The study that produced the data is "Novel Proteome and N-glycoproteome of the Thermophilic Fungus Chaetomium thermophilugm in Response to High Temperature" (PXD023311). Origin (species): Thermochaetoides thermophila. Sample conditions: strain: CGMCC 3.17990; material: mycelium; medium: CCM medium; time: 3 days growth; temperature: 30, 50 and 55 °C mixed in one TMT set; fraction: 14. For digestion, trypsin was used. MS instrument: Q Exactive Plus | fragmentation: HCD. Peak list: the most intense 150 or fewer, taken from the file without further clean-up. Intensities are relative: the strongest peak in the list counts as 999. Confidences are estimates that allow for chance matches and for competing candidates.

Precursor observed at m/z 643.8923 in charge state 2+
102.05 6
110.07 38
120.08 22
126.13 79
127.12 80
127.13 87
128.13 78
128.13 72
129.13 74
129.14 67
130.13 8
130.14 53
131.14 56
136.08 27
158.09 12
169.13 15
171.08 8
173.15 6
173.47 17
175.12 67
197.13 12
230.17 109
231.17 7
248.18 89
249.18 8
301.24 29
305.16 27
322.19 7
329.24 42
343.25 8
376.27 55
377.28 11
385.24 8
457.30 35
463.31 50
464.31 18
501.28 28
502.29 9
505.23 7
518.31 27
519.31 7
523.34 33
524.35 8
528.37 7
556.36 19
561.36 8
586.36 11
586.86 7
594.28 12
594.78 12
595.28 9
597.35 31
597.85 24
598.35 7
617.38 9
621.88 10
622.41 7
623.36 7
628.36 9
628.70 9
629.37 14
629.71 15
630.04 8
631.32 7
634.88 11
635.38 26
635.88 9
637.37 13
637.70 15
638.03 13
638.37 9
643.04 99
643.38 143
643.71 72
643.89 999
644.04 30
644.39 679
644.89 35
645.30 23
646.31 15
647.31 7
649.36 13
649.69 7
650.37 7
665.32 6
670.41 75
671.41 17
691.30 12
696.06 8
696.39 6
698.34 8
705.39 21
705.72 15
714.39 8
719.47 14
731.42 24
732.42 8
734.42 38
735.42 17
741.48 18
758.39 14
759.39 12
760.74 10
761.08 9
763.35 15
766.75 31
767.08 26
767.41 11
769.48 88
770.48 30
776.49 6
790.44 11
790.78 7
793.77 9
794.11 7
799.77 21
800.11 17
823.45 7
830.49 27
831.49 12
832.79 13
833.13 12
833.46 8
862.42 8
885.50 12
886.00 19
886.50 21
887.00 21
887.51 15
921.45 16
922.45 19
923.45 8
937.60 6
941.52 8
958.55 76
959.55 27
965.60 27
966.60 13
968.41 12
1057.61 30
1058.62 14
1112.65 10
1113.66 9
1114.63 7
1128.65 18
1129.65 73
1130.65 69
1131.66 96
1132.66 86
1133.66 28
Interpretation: [TMT6plex]-VQVNVPVFR
Est. probability: 99%
Theoretical neutral mass: 1285.7709 Da | Share of listed intensity explained: 61% | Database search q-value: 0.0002 | Protein match: Glutamate--cysteine ligase (CTHT_0052390, G0SDN3) | Location: 237-245 | Species: Chaetomium thermophilum | Stretches of unproven order: P6-V7
Peak assignments: Imm-F (120.08) | reporter (126.13) | reporter (127.12) | reporter (127.13) | reporter (128.13) | reporter (128.13) | reporter (129.13) | reporter (129.14) | reporter (130.13) | reporter (130.14) | reporter (131.14) | y1-NH3 (158.09) | y1 (175.12) | tag ion (230.17) | tag ion M+1 (231.17) | a1 (301.24) | y2-NH3 (305.16) | y2 (322.19) | b1 (329.24) | b2 (457.30) | y4-NH3 (501.28) | y4-NH3 M+1 (502.29) | y4 (518.31) | y4 M+1 (519.31) | a3 (528.37) | b3 (556.36) | y5 (617.38) | precursor-NH3++ (635.38) | precursor-NH3++ M+1 (635.88) | precursor++ (643.89) | precursor++ M+1 (644.39) | precursor++ M+2 (644.89) | b4 (670.41) | b4 M+1 (671.41) | y6-NH3 (714.39) | y6 (731.42) | y6 M+1 (732.42) | a5 (741.48) | b5 (769.48) | b5 M+1 (770.48) | y7 (830.49) | y7 M+1 (831.49) | a7 (937.60) | y8-NH3 (941.52) | y8 (958.55) | y8 M+1 (959.55) | b7 (965.60) | b7 M+1 (966.60)